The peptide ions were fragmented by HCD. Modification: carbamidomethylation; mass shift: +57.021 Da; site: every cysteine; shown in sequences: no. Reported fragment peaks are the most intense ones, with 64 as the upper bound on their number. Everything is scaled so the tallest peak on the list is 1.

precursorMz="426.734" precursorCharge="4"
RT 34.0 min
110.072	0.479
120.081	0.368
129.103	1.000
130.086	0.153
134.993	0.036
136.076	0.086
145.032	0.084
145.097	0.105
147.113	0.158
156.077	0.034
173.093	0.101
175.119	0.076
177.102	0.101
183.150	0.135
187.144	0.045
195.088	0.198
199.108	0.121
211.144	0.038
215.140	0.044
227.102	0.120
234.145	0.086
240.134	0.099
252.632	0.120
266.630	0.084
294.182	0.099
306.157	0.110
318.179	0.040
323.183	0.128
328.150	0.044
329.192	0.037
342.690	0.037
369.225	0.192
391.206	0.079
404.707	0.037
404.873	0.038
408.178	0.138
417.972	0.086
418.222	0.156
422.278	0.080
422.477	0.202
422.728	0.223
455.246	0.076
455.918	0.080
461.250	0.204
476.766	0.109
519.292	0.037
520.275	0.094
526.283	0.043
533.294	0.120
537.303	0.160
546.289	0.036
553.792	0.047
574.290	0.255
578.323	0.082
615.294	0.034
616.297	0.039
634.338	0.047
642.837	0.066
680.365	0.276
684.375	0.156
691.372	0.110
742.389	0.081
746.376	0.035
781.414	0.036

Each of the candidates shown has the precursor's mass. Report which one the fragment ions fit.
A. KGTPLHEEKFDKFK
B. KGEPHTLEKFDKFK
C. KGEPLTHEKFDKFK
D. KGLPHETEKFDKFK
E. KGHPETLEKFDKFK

Which one? E, KGHPETLEKFDKFK. b and y ion matches: 6 for A, 7 for B, 6 for C, 7 for D and 10 for E.

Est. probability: 0.99
Identified fragments: 110.072 (imm. H) | 120.081 (imm. F) | 129.103 (y1-H2O) | 130.086 (y1-NH3) | 147.113 (y1) | 266.630 (b5-NH3^2) | 294.182 (y2) | 306.157 (b3-NH3) | 323.183 (b3) | 328.150 (int PET) | 342.690 (y5^2) | 422.278 (y3) | 422.477 (p-NH3^4) | 422.728 (p-NH3^4+i) | 461.250 (y11^3) | 519.292 (y4-H2O) | 520.275 (y4-NH3) | 537.303 (y4) | 578.323 (y9^2) | 634.338 (y10-NH3^2) | 684.375 (y5) | 691.372 (y11^2)